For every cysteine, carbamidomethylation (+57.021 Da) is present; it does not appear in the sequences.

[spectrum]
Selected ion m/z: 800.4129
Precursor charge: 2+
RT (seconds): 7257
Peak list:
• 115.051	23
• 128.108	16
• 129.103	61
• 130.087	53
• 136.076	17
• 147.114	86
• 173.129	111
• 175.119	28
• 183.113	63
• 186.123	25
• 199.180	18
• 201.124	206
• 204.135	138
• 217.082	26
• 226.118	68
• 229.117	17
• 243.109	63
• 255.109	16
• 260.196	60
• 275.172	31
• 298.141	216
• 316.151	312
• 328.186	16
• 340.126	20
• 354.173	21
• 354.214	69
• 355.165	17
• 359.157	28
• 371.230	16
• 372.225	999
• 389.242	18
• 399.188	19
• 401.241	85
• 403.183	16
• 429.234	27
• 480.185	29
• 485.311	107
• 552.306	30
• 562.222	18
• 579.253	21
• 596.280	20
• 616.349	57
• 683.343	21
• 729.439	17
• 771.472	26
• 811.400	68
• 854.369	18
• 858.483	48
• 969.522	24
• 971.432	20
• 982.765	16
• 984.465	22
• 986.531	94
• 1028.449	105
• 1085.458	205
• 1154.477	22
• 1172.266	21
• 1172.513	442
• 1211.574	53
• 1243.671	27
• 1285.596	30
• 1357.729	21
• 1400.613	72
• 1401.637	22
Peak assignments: b2 at 115.051, y1-H2O at 129.103, y1-NH3 at 130.087, y1 at 147.114, internal TV-CO at 173.129, internal TV-H2O at 183.113, y2-H2O at 186.123, internal TV at 201.124, y2 at 204.135, internal PAG at 226.118, b3 at 243.109, y3 at 275.172, b4-NH3 at 340.126, y4-H2O at 354.214, y4 at 372.225, y5 at 485.311, b7-H2O at 596.280, y6 at 616.349, y7 at 729.439, b9-NH3 at 854.369, y8 at 858.483, y9-NH3 at 969.522, b10 at 984.465, y9 at 986.531, b12-NH3 at 1211.574, y12 at 1243.671, y13 at 1357.729
Peptide call: GGQNGTVQEIMIPAGK
Probability: 99%
Elemental formula: C67H114N20O23S; Calculated mass: 1598.8086 Da; Intensity explained: 54%; Bond coverage: 12 of 15; From protein: Far upstream element-binding protein 2 (KHSRP, Q92945); Position in protein: 229-244; Precursor neutral mass: 1598.811 Da

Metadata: The sample was obtained from Homo sapiens. The sample: strain: HEK293T; material: cells; method: Q Exactive, data-dependent MS/MS. Peptides were fragmented with HCD.